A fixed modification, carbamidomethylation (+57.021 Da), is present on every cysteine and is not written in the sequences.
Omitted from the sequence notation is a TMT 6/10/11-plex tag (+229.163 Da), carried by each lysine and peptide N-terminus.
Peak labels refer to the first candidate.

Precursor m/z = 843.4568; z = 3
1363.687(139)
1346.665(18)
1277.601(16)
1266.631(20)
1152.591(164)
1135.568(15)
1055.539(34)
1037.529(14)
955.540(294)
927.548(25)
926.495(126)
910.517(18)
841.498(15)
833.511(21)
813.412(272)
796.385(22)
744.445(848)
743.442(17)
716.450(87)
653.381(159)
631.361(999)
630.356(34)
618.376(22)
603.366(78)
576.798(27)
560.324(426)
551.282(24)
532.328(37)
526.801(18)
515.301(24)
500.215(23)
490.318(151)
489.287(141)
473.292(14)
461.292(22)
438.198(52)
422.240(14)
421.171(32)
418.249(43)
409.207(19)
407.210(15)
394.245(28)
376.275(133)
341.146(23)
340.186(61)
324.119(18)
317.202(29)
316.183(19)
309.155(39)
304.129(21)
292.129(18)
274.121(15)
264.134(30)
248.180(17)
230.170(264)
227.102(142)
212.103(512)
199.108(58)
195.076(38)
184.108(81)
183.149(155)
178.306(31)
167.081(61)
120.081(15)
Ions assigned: 184.108 -> int. PN-CO, 199.108 -> int. PE-CO, 212.103 -> int. PN, 227.102 -> int. PE, 230.170 -> cleaved tag, 274.121 -> int. IC, 309.155 -> int. PNP, 317.202 -> b1, 340.186 -> int. PEI, 341.146 -> int. NPE, 376.275 -> y1, 407.210 -> y4++, 418.249 -> b2, 422.240 -> int. LPNP, 438.198 -> int. PNPE, 461.292 -> a3, 473.292 -> y2-NH3, 489.287 -> b3, 490.318 -> y2, 500.215 -> int. PEIC, 532.328 -> a4, 551.282 -> int. PNPEI, 560.324 -> b4, 576.798 -> y7++, 603.366 -> a5, 631.361 -> b5, 653.381 -> y3, 716.450 -> a6, 744.445 -> b6, 796.385 -> y4-NH3, 813.412 -> y4, 841.498 -> b7, 926.495 -> y5, 927.548 -> a8, 955.540 -> b8, 1037.529 -> y6-H2O, 1055.539 -> y6, 1135.568 -> y7-NH3, 1152.591 -> y7, 1266.631 -> y8, 1346.665 -> y9-NH3, 1363.687 -> y9
Likeliest peptide: STAAALPNPIPNPEICYNK
Reliability: confident, 99%
Mods: only the fixed ones | Molecular formula: C107[13C]8H184N26[15N]2O33S | Bonds covered: 17 of 18 | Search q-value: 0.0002 | Measured neutral mass: 2527.349 Da | Termini: one end was not made by the enzyme

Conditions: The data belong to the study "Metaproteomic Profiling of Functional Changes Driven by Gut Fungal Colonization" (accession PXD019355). organism=Mus musculus. Sample conditions: material: jejunal tissue. For digestion, trypsin was used. The instrument in this experiment was Orbitrap Fusion Lumos; ions were fragmented by HCD.